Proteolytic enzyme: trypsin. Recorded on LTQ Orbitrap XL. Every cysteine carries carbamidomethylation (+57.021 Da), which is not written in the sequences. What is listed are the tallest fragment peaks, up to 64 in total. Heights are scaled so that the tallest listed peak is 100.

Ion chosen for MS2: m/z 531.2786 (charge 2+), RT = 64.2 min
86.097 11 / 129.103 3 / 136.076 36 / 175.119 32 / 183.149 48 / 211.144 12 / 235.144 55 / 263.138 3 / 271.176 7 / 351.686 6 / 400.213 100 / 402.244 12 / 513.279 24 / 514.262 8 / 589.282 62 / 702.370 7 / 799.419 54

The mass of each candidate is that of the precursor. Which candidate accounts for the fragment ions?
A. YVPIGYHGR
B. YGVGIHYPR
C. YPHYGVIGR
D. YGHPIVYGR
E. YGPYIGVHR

Choose A, YVPIGYHGR. Matched b and y ions: 7 for A, 1 for B, 1 for C, 1 for D and 1 for E.

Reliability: probable, 95%
Peak assignments: imm(L/I) (86.097), imm(Y) (136.076), y1 (175.119), int. PI-CO (183.149), int. PI (211.144), a2 (235.144), b2 (263.138), y6++ (351.686), y7++ (400.213), y5 (589.282), y6 (702.370), y7 (799.419)